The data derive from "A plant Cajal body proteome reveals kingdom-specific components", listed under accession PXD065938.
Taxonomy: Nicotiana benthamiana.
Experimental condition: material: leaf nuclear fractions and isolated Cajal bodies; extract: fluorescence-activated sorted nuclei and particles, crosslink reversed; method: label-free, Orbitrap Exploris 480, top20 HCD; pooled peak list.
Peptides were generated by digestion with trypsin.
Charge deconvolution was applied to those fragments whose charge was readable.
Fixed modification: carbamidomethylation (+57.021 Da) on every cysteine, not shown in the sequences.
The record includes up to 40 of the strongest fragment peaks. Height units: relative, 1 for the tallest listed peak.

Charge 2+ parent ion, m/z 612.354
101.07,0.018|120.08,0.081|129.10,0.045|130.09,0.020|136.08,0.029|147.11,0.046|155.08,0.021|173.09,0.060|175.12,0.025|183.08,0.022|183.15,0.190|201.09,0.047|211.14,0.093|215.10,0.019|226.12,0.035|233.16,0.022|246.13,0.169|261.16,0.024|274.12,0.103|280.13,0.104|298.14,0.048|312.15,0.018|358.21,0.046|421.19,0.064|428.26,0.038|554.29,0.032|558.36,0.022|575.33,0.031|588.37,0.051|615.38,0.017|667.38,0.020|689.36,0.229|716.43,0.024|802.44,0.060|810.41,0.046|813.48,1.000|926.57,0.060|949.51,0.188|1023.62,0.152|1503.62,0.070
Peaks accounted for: 147.11: y1 +K, 588.37: y6, 716.43: y7 +Q, 813.48: y8 +P, 926.57: y9 +L, 1023.62: y10 +P, 201.09: b2 +EA, 298.14: b3 +P, 129.10: y1-H2O, 130.09: y1-NH3, 183.08: b2-H2O, 280.13: b3-H2O, 173.09: a2, 183.15: PL-CO internal, 211.14: PL internal, 226.12: PQ internal, 554.29: PQSAGL internal, 101.07: imm Q
Proposed sequence: EAPLPQSAGLLK, almost certain
Modifications: none
Formula: C55H94N14O17
Theoretical neutral mass: 1222.6921 Da
Explained intensity: 60%
Order not shown by the fragments: E1-A2, S7-L11